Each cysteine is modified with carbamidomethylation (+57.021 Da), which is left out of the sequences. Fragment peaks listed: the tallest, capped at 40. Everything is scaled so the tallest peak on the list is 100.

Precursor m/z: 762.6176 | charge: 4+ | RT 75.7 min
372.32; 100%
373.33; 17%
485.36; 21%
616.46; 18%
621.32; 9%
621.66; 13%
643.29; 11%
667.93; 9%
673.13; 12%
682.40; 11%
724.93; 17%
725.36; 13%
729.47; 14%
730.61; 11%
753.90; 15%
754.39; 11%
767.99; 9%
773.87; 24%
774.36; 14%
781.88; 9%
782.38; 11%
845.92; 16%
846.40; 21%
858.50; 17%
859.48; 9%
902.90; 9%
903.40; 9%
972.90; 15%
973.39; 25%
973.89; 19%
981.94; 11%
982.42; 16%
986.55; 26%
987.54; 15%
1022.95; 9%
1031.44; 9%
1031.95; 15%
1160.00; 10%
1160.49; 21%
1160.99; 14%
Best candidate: [+43.0058]-GRGGPPGQFHDNANGGQNGTVQEIMIPAGK
Est. probability: 25%
Fragment ions:
- 372.32: y4
- 986.55: y9
- 485.36: y5
- 616.46: y6
- 858.50: y8
- 373.33: y4 13C
- 845.92: b17^2+
- 987.54: y9 13C
- 729.47: y7
- 981.94: b20^2+
- 1160.00: b23^2+
- 859.48: y8 13C
- 1031.44: b21^2+
- 781.88: b16^2+
- 667.93: b13^2+
- 902.90: b18^2+

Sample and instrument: Species sampled: Homo sapiens. Protease for the digest: trypsin. The mass spectrometer used was Orbitrap Fusion Lumos, with HCD as the fragmentation method. The fragment scans are low resolution (about ±0.5 m/z).